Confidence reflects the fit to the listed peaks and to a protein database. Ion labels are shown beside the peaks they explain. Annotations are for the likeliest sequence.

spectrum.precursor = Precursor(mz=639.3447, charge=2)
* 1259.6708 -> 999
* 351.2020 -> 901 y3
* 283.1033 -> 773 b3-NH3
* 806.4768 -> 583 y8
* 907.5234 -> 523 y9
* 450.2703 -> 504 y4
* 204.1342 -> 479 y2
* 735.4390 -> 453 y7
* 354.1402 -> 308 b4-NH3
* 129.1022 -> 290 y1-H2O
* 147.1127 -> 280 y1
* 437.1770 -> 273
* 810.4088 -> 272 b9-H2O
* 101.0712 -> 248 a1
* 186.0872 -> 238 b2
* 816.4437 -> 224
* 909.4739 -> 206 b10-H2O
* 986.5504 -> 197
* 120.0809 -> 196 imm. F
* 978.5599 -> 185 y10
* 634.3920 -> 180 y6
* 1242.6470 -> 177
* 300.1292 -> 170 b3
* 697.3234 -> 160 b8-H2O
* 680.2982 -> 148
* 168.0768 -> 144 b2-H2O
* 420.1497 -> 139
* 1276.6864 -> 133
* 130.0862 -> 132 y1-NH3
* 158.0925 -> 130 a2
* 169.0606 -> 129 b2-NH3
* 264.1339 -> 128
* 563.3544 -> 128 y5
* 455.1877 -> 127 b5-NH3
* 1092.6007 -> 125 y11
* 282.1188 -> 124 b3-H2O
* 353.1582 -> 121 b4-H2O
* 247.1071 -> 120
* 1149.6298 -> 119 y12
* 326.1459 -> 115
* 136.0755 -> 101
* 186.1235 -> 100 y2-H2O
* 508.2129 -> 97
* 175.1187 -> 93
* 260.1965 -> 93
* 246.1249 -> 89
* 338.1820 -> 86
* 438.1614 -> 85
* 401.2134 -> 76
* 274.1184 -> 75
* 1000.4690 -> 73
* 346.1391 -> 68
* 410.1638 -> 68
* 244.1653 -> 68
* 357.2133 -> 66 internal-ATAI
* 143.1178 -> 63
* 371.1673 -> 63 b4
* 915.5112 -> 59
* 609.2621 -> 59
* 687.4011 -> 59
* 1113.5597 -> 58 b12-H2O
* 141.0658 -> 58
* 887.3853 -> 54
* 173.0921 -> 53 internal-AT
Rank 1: QGNATATAIVFGK (0.99)
Modified residues: none
Chemical formula: C56H92N16O18
Theoretical neutral mass: 1276.6776 Da
Intensity explained: 68%
Backbone bonds with an ion: 12 of 12
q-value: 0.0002
Observed mass: 1276.675 Da
Residues whose order the peaks leave open: none

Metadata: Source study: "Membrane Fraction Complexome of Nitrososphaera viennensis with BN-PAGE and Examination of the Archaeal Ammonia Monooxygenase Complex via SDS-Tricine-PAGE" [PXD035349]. Source species: Nitrososphaera viennensis EN76. Membrane fractions were isolated by ultracentrifugation, solubilised with DDM and separated by 3-12% BN-PAGE or 15% SDS-Tricine-PAGE. Gel bands were reduced, alkylated and digested with trypsin, chymotrypsin or GluC, then desalted on C18 StageTips. Analysis by nanoLC-MS/MS on a Q Exactive HF-X with HCD. Proteins were digested with trypsin. The software merged each recognised isotope cluster into one peak at charge 1.